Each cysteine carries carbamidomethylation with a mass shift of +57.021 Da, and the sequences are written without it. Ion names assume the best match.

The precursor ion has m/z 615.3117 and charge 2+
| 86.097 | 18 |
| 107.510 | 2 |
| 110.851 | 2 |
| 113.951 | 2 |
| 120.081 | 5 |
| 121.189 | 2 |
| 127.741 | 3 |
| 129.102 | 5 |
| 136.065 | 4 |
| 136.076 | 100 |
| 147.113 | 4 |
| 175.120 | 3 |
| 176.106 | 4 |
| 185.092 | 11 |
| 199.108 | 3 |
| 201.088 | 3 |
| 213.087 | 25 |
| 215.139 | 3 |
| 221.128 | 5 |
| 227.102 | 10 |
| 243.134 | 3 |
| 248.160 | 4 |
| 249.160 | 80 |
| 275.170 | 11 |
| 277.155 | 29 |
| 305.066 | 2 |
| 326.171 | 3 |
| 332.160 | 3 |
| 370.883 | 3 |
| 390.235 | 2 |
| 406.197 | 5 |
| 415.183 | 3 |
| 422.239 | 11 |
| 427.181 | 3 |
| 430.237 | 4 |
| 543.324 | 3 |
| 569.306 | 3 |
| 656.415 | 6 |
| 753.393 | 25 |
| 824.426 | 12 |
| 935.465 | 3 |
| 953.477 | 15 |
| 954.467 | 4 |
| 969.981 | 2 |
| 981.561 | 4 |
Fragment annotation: 147.113 -> y1, 275.170 -> y3, 422.239 -> y4, 569.306 -> y5, 753.393 -> y7, 824.426 -> y8, 953.477 -> y9, 277.155 -> b2, 406.197 -> b3, 129.102 -> y1-H2O, 935.465 -> y9-H2O, 249.160 -> a2, 185.092 -> int. PS, 201.088 -> int. EA, 215.139 -> int. LE-CO, 243.134 -> int. LE, 332.160 -> int. PSF, 86.097 -> imm L/I, 120.081 -> imm F, 136.076 -> imm Y
First choice: YLEAPSFFGAK (very high)
Formula: C60H84N12O16
Intensity explained: 76%
Bond coverage: 7 of 10
Observed mass: 1228.609 Da
Order taken from the database: Y1-L2, P5-S6, G9-A10

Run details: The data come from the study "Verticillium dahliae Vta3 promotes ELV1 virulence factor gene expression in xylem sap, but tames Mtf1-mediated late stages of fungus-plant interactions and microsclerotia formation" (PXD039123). Material from Verticillium dahliae JR2 was analysed. The study examines how the transcription factor Vta3 of the tomato wilt fungus Verticillium dahliae controls virulence genes and the regulator Mtf1. For proteomics, GFP-Trap pull-downs from the wild type, a free-GFP strain and a Vta3-GFP strain tested whether Mtf1 co-purifies with Vta3. Recorded for this sample: strain: JR2; material: mycelium; medium: potato dextrose medium; time: 5 days growth; extract: GFP-Trap pull-down eluate. The digesting enzyme was trypsin. Note that the instrument was Q Exactive HF. The peak lists were processed by MaxQuant, which moves fragments of known charge to their 1+ m/z.